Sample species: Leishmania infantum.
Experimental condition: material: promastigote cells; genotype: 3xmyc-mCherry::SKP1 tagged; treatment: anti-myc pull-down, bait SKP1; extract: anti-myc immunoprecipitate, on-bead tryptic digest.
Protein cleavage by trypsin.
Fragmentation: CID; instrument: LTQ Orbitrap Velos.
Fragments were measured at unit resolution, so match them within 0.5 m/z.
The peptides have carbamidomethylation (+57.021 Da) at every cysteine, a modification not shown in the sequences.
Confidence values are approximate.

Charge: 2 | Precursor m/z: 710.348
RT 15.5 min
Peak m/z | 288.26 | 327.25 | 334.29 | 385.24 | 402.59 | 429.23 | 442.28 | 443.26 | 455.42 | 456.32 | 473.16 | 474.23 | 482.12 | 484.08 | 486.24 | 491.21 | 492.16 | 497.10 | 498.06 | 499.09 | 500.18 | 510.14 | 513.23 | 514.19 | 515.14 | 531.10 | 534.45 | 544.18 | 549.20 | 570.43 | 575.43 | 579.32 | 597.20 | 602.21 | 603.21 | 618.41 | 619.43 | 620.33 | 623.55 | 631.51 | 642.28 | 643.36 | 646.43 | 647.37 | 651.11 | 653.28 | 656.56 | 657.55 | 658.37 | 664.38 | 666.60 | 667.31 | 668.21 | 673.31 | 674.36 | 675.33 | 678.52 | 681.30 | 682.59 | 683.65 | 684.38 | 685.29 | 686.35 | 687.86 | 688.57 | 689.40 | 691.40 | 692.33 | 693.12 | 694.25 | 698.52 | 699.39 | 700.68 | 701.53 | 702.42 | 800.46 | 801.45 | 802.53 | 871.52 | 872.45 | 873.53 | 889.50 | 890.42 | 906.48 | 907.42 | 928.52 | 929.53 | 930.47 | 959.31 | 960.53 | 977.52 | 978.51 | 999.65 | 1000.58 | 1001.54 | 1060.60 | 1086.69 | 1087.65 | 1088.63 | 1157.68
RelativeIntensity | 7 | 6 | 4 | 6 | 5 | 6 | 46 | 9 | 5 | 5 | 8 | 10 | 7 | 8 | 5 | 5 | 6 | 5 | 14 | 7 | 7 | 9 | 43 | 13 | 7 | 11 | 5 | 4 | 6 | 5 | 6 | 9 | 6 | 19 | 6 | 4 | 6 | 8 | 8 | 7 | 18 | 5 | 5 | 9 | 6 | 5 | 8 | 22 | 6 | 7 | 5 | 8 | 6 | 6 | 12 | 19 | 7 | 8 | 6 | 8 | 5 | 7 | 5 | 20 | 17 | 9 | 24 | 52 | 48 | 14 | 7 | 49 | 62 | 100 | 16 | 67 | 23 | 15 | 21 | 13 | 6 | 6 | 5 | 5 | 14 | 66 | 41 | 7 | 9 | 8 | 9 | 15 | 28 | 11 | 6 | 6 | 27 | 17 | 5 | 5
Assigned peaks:
442.28: y4
513.23: y5 +A
642.28: y6 +E
699.39: y7 +G
800.46: y8 +T
871.52: y9 +A
928.52: y10 +G
999.65: y11 +A
1086.69: y12 +S
579.32: y13^2 +A
334.29: b3 +FN[Deamidated]A
492.16: b5 +SA
549.20: b6 +G
620.33: b7 +A
907.42: b10 +TGE
978.51: b11 +A
327.25: y3-H2O
474.23: b5-H2O
602.21: b7-H2O
889.50: b10-H2O
701.53: prec-H2O^2
443.26: y4 iso1
514.19: y5 iso1
643.36: y6 iso1
801.45: y8 iso1
872.45: y9 iso1
929.53: y10 iso1
1000.58: y11 iso1
1087.65: y12 iso1
Proposed sequence: FN[Deamidated]ASAGATGEAPVAR - 95%
Mods: deamidation on N2
Elemental formula: C60H94N18O22
Calculated mass: 1418.6790 Da
Source protein: RNA-binding_-_protein_-_putative (LINF_320042200, A0A6L0XNP9)
Position in protein: 60-74
Measured neutral mass: 1418.681 Da
Stretches of unproven order: F1-N2, P12-R15